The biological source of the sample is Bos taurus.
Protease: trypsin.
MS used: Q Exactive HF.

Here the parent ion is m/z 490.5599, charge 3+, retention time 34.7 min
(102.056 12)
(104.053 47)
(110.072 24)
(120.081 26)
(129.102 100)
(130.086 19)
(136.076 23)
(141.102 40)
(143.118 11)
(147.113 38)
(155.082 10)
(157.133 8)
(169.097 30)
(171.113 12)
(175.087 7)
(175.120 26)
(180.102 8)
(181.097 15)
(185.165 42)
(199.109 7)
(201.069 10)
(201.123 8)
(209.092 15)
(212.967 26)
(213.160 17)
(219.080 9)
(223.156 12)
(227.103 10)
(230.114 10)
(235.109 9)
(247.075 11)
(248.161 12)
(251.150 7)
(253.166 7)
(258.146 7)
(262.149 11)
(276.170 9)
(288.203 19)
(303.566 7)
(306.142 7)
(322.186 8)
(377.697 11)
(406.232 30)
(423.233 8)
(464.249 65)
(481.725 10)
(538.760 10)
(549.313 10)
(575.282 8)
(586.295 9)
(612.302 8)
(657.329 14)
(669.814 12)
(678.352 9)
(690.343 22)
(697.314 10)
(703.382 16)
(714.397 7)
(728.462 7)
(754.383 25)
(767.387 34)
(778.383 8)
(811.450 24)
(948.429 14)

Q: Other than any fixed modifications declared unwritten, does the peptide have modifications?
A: None to report.

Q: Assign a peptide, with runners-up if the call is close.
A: MDFKEEPEPGYK [0.99]

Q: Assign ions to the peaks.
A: {"102.056": "immonium E", "104.053": "immonium M", "120.081": "immonium F", "129.102": "y1-H2O", "130.086": "y1-NH3", "136.076": "immonium Y", "147.113": "y1", "219.080": "a2", "247.075": "b2", "464.249": "y4", "538.760": "y9++", "575.282": "y5-H2O", "612.302": "y10++", "669.814": "y11++", "690.343": "y6", "948.429": "y8"}

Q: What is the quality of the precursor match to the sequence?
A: Calc. m/z 490.5588, error +2.3 ppm.

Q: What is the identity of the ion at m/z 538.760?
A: m/z 538.760 is assigned as y9++, that is, the last 9 residues (KEEPEPGYK), charge 2+.

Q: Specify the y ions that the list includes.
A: y1, y4, y6, y8, y9, y10 and y11.

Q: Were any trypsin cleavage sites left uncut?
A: The chain stayed uncut after K4, which makes 1.